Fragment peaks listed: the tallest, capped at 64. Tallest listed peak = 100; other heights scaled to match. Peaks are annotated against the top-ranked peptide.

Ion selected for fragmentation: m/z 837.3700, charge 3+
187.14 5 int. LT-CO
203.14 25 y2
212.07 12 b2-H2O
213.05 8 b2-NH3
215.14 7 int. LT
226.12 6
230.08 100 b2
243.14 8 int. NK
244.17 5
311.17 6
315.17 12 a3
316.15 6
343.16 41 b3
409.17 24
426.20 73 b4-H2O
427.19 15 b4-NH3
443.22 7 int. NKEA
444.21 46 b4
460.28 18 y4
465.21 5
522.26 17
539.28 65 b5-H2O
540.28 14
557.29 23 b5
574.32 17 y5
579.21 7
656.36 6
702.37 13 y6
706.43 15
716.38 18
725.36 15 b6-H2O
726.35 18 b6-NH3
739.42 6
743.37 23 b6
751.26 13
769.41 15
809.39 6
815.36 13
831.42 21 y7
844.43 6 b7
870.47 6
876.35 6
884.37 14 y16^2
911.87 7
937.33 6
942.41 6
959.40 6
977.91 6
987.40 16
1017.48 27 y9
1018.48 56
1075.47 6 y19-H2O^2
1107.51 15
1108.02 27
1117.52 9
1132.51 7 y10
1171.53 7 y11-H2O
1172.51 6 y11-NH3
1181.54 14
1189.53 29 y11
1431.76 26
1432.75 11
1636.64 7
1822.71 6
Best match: DNLTLWTSDM[Oxidation]QGDGEEQNKEAL (99%)
Mods: oxidation on M10; Precursor mass error: -1.3 ppm; Matched intensity: 62%; Bond coverage: 14 of 21; From protein: 14-3-3 protein epsilon (YWHAE, P62258); Position in protein: 226-247; Protein's organism: Homo sapiens; Residues whose order the peaks leave open: D1-N2, S8-Q11, G14-E15, K19-E20, A21-L22

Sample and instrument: Species sampled: Homo sapiens. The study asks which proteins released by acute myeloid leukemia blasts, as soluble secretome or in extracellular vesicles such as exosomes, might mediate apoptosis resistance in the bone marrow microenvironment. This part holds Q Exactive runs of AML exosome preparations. Sample details: material: exosomes (extracellular vesicles) from AML blasts; clinical group: acute myeloid leukemia; method: LC-MS/MS, Q Exactive. The method of fragmentation was HCD.